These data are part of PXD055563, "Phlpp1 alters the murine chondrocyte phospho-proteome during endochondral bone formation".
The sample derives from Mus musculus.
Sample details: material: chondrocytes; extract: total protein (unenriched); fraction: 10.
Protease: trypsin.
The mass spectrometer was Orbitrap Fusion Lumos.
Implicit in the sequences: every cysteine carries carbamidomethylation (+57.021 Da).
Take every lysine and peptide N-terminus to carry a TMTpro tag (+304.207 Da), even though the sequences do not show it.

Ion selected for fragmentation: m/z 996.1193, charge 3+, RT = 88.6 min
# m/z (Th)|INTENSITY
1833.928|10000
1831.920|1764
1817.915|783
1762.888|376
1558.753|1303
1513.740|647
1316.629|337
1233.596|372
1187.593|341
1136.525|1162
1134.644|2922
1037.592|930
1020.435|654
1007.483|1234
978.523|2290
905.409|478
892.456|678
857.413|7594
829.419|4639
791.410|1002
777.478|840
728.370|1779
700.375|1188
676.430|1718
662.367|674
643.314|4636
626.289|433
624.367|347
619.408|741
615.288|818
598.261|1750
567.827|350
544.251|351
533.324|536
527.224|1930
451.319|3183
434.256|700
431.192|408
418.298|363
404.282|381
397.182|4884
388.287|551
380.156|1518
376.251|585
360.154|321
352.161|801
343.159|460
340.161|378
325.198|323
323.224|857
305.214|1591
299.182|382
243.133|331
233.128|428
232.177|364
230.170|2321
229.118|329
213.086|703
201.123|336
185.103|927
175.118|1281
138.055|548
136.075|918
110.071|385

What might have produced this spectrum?
EVEETDEM[Oxidation]DQVELVDFDPNQER
Probability correct: 99%
Other possibilities: n/a

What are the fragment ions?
{"y5": 643.314, "cleaved tag": 305.214, "y1": 175.118, "b6": 1007.483, "b7": 1136.525, "b4": 791.410, "b1": 434.256, "b5": 892.456, "b3": 662.367, "y8": 1020.435, "b2": 533.324, "y7": 905.409, "y5-NH3": 626.289}

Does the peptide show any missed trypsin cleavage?
It has none.

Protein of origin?
DnaJ homolog subfamily A member 1 (Dnaja1, P63037), residues 351 to 372.